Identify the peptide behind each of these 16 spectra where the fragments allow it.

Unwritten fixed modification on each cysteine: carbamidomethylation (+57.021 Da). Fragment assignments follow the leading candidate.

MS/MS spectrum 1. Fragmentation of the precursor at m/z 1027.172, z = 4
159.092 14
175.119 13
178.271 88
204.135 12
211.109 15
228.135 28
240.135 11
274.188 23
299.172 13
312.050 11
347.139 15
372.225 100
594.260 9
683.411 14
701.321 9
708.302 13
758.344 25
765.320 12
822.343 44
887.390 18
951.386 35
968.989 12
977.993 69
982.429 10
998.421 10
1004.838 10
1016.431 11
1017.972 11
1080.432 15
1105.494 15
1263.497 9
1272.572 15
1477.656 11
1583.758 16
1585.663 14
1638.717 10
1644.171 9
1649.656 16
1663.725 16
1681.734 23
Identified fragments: none
Top candidate: not identified
Measured neutral mass: 4104.659 Da

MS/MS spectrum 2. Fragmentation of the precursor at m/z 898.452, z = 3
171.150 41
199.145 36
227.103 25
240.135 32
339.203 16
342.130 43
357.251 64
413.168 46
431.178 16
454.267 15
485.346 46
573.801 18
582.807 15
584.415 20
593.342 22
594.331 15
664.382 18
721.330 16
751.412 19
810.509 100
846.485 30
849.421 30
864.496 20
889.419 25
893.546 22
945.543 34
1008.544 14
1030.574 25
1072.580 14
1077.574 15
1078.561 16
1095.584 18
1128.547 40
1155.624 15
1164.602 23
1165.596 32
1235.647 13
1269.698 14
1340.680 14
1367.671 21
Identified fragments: 357.25 is y(3), 485.35 is y(4), 584.42 is y(5), 810.51 is y(7), 1078.56 is y(9), 1165.60 is y(10), 199.15 is b(2), 593.34 is b(6), 664.38 is b(7), 751.41 is b(8), 864.50 is b(9), 1008.54 is b(11), 1095.58 is b(12), 1340.68 is b(15), 893.55 is y(8)-H3PO4, 339.20 is b(4)-H2O, 846.49 is b(9)-H2O, 1077.57 is b(12)-H2O, 1164.60 is b(13)-H2O, 582.81 is b(13)-H2O^2, 1235.65 is b(14)-H2O, 171.15 is a(2), 227.10 is internal PE, 454.27 is internal PEVK
Top candidate: VVASVHASISGSSASSTSST(ph)PEVKPLK
ID confidence: 0.80
Could also be: -
Measured neutral mass: 2692.334 Da

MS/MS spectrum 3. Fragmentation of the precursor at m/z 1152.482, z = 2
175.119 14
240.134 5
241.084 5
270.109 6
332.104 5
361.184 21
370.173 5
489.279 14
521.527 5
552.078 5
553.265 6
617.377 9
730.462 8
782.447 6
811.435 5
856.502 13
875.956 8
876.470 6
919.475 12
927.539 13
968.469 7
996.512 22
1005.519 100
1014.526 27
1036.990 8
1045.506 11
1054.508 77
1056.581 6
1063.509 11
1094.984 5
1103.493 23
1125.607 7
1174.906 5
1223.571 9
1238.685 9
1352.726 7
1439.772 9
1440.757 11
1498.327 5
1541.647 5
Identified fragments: none
Top candidate: unidentified
Measured neutral mass: 2302.949 Da

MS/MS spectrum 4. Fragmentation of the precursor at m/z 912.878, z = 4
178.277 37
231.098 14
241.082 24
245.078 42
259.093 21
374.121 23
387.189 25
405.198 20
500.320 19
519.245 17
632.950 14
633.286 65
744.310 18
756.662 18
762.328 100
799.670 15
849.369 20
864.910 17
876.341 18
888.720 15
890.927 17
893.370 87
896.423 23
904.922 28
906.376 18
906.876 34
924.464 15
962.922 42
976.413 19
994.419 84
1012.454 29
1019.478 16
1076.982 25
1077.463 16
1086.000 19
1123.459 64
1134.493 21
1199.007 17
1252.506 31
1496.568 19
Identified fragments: none
Top candidate: no peptide assigned
Measured neutral mass: 3647.483 Da

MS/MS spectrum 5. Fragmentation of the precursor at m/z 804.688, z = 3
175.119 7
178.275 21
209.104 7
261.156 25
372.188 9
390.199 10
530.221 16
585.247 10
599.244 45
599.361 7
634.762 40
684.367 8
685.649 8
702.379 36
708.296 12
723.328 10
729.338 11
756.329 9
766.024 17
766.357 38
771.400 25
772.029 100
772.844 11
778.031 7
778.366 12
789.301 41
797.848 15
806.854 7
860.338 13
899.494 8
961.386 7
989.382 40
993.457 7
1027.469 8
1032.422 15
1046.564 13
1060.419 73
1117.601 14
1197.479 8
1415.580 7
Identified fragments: 261.16 is y(2), 390.20 is y(3), 702.38 is y(6), 530.22 is b(4), 789.30 is b(7), 860.34 is b(8), 989.38 is b(9), 1060.42 is b(10), 1197.48 is b(11), 599.24 is b(11)^2, 634.76 is b(12)^2, 1415.58 is b(13), 708.30 is b(13)^2, 372.19 is y(3)-H2O, 684.37 is y(6)-H2O, 771.40 is y(7)-H3PO4, 899.49 is y(8)-H3PO4, 1046.56 is y(9)-H3PO4, 1117.60 is y(10)-H3PO4, 806.85 is b(15)-H3PO4^2, 1027.47 is b(19)-H3PO4^2, 961.39 is a(9), 1032.42 is a(10), 772.03 is precursor-H3PO4^3, 209.10 is internal AH
Top candidate: EREDSGDAEAHAFKS(ph)PSKENK
ID confidence: 0.98
Could also be: -
Measured neutral mass: 2411.042 Da

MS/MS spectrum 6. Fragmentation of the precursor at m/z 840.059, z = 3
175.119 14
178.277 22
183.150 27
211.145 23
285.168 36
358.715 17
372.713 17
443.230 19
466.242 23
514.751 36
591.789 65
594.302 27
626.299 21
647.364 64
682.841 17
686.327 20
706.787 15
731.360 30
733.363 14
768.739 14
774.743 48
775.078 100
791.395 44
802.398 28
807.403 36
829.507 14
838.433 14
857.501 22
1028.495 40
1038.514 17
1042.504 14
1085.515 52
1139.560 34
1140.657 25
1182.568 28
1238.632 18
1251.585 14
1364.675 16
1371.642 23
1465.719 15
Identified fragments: 175.12 is y(1), 466.24 is y(4), 594.30 is y(5), 731.36 is y(6), 802.40 is y(7), 1028.50 is y(9), 514.75 is y(9)^2, 1085.52 is y(10), 1182.57 is y(11), 591.79 is y(11)^2, 285.17 is b(2), 1251.59 is y(12)-H3PO4, 626.30 is y(12)-H3PO4^2, 1364.68 is y(13)-H3PO4, 682.84 is y(13)-H3PO4^2, 1465.72 is y(14)-H3PO4, 733.36 is y(14)-H3PO4^2, 838.43 is y(16)-H3PO4^2, 647.36 is b(6)-H3PO4, 372.71 is b(7)-H3PO4^2, 857.50 is b(8)-H3PO4, 1038.51 is b(9)-H2O, 1238.63 is b(11)-H3PO4, 807.40 is precursor-H3PO4^3, 183.15 is internal PL-CO, 211.15 is internal PL
Top candidate: RQPPVS(ph)PLTLS(ph)PGPEAHQGFSR
ID confidence: 0.99
Could also be: -
Measured neutral mass: 2517.155 Da

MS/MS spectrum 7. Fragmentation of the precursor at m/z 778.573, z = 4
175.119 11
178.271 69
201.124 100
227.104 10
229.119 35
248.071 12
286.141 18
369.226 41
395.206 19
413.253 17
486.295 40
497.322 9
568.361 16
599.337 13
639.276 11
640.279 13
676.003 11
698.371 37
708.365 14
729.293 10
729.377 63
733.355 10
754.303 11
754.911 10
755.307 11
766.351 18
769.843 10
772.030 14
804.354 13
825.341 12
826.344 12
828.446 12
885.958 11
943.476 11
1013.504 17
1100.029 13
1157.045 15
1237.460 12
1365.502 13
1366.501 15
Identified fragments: 175.12 is y(1), 369.23 is y(3), 497.32 is y(4), 568.36 is y(5), 413.25 is y(7)^2, 599.34 is y(10)^2, 229.12 is b(2), 286.14 is b(3), 698.37 is y(12)-H3PO4^2, 754.91 is y(13)-H3PO4^2, 828.45 is y(14)-H3PO4^2, 885.96 is y(15)-H3PO4^2, 943.48 is y(16)-H3PO4^2, 201.12 is a(2)
Top candidate: DLGS(ph)TEDGDGTDDFLT(ph)DKEDEKAKPPR
ID confidence: 0.50
Could also be: DLGSTEDGDGT(ph)DDFLT(ph)DKEDEKAKPPR (prob. 0.25); DLGST(ph)EDGDGTDDFLT(ph)DKEDEKAKPPR (prob. 0.25)
Measured neutral mass: 3110.263 Da

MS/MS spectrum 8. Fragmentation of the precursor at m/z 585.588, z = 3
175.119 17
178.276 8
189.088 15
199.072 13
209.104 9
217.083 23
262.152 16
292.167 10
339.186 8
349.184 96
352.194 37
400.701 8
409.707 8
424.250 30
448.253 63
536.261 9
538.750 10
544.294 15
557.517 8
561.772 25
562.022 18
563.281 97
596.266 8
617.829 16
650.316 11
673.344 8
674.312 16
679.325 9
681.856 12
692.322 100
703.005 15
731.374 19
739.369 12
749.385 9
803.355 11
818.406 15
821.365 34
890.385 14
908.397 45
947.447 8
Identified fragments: 175.12 is y(1), 262.15 is y(2), 349.18 is y(3), 448.25 is y(4), 563.28 is y(5), 692.32 is y(6), 821.37 is y(7), 908.40 is y(8), 292.17 is b(2), 674.31 is y(6)-H2O, 803.36 is y(7)-H2O, 890.39 is y(8)-H2O, 538.75 is y(10)-H3PO4^2, 650.32 is b(6)-H3PO4, 749.39 is b(7)-H3PO4, 189.09 is internal ST, 199.07 is internal SE-H2O, 217.08 is internal SE
Top candidate: YKSTTS(ph)VSEEDVSSR
ID confidence: 0.45
Could also be: YKS(ph)TTSVSEEDVSSR (prob. 0.30); YKST(ph)TSVSEEDVSSR (prob. 0.10); YKSTT(ph)SVSEEDVSSR (prob. 0.10)
Measured neutral mass: 1753.742 Da

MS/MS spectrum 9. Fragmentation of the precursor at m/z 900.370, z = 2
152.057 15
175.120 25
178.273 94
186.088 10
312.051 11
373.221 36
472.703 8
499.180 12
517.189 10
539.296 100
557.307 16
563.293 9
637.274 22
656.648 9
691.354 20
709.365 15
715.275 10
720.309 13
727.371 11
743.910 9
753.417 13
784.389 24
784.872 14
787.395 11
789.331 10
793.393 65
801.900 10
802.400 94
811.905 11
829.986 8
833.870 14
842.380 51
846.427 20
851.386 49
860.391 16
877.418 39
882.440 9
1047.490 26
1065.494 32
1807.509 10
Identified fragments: none
Top candidate: unidentified
Measured neutral mass: 1798.725 Da

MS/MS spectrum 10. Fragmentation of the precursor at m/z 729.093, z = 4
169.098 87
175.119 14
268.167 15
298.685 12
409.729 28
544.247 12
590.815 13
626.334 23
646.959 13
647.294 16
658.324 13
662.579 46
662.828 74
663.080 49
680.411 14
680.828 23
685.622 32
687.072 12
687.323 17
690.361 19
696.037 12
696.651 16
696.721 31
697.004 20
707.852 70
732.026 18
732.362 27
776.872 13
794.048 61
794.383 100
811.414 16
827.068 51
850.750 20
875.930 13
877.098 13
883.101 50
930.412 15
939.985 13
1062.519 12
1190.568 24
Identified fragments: none
Top candidate: no confident match
Measured neutral mass: 2912.343 Da

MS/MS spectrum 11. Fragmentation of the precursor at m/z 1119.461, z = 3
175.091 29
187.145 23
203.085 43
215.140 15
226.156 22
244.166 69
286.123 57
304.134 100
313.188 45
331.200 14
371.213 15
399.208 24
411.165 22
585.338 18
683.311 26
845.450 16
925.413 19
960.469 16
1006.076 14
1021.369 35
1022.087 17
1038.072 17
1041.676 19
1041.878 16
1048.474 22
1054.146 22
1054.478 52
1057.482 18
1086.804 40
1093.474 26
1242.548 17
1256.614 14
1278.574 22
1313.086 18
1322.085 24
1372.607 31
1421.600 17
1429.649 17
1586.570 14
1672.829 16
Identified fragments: none
Top candidate: none found
Measured neutral mass: 3355.361 Da

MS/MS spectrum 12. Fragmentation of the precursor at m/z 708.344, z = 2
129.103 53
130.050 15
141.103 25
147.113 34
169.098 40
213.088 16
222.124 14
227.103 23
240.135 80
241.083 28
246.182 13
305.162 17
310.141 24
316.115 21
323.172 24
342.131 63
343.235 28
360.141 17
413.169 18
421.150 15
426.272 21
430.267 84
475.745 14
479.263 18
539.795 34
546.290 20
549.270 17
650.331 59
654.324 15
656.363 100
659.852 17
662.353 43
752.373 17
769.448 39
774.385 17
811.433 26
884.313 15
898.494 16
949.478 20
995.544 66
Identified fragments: none
Top candidate: unknown
Measured neutral mass: 1414.673 Da

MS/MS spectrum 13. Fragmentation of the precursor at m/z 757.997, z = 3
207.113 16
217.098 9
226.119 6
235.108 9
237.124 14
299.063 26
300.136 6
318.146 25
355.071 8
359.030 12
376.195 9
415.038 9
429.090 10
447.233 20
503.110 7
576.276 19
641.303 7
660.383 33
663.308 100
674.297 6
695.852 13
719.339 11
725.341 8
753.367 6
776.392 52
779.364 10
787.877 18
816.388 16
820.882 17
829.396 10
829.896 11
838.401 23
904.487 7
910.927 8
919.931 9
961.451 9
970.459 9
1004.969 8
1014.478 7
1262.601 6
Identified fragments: 376.20 is y(4), 447.23 is y(5), 576.28 is y(6), 663.31 is y(7), 776.39 is y(8), 904.49 is y(9), 1262.60 is y(12), 695.85 is y(13)^2, 753.37 is y(14)^2, 235.11 is b(2), 787.88 is y(15)-H3PO4^2, 838.40 is y(16)-H3PO4^2, 919.93 is y(17)-H3PO4^2, 970.46 is y(18)-H3PO4^2, 217.10 is b(2)-H2O, 318.15 is b(3)-H2O, 207.11 is a(2), 725.34 is precursor-H3PO4^3
Top candidate: FSTYTS(ph)DKDENKLSEASGGR
ID confidence: 0.95
Could also be: -
Measured neutral mass: 2270.969 Da

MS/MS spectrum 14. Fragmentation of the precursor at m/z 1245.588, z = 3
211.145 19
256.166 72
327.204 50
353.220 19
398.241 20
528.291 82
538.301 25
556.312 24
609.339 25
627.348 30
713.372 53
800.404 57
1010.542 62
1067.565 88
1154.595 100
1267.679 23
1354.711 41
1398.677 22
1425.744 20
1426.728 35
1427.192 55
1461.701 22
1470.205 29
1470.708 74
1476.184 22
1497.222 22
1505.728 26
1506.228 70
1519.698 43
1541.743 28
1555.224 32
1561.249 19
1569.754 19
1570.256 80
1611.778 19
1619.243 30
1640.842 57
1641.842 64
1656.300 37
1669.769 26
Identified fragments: none
Top candidate: no peptide assigned
Measured neutral mass: 3733.742 Da

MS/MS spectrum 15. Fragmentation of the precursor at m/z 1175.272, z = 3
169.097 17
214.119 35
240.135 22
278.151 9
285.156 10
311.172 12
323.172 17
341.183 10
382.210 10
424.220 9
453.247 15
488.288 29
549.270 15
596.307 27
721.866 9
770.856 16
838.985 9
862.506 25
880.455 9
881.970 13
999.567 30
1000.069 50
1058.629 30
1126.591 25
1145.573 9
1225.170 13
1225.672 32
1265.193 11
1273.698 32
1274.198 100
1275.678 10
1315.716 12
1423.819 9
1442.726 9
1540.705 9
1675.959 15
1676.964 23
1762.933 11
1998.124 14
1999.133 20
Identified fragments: none
Top candidate: no peptide assigned
Measured neutral mass: 3522.794 Da

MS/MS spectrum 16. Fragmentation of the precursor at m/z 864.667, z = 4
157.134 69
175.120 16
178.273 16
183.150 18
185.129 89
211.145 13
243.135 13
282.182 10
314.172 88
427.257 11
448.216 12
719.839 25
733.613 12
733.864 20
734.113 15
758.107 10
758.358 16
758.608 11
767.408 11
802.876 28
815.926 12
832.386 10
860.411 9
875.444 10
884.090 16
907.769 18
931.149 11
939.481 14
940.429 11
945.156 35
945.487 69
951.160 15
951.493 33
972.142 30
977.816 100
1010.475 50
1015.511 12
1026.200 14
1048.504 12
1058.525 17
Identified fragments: none
Top candidate: unassigned
Measured neutral mass: 3454.639 Da

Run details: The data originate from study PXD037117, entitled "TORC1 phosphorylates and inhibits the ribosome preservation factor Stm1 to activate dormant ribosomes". Organisms in this study: Saccharomyces cerevisiae and Homo sapiens. The experiment used Orbitrap Fusion Lumos as its mass spectrometer.